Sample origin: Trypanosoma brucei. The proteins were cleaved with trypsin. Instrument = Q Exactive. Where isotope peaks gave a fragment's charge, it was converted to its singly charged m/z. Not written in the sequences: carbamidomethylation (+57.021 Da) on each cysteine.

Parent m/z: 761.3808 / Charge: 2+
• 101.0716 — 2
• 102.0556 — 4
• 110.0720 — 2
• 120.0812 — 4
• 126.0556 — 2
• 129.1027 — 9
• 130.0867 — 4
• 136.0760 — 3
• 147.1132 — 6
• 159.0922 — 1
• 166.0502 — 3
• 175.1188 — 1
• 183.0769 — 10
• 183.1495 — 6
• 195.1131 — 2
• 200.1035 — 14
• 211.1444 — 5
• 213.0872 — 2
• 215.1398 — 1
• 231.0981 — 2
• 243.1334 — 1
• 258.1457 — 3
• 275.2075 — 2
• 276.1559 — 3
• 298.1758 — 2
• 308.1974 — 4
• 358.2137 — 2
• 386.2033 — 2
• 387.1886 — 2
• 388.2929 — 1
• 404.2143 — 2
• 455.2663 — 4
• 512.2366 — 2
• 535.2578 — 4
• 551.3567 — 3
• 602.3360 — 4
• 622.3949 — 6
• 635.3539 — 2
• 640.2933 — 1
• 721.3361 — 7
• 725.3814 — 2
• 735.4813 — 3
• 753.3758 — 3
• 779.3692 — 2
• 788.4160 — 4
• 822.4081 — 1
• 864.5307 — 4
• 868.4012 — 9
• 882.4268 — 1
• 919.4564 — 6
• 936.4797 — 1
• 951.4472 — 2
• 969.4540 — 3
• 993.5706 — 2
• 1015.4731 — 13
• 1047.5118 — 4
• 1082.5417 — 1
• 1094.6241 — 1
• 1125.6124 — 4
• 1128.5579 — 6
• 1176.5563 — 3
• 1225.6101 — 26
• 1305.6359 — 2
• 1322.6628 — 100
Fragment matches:
mz,ion
147.1132,y1 +K
276.1559,y2 +E
404.2143,y3 +Q
535.2578,y4 +M
721.3361,y5 +W
868.4012,y6 +F
1015.4731,y7 +F
1128.5579,y8 +L
1225.6101,y9 +P
1322.6628,y10 +P
200.1035,b2 +AQ
129.1027,y1-H2O
130.0867,y1-NH3
258.1457,y2-H2O
386.2033,y3-H2O
387.1886,y3-NH3
1305.6359,y10-NH3
183.0769,b2-NH3
183.1495,int PL-CO
195.1131,int PP
211.1444,int PL
308.1974,int PPL
358.2137,int PLF
455.2663,int PPLF
602.3360,int PPLFF
788.4160,int PPLFFW
822.4081,int PLFFWM
101.0716,imm Q
102.0556,imm E
120.0812,imm F
159.0922,imm W
Best candidate: AQPPLFFWMQEK
Certainty: 99%
Modified residues: none
Mass error: -1.0 ppm
Explained intensity: 77%
Cleavages seen: 10 of 11
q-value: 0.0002
Organism: Trypanosoma brucei
Neutral mass: 1520.747 Da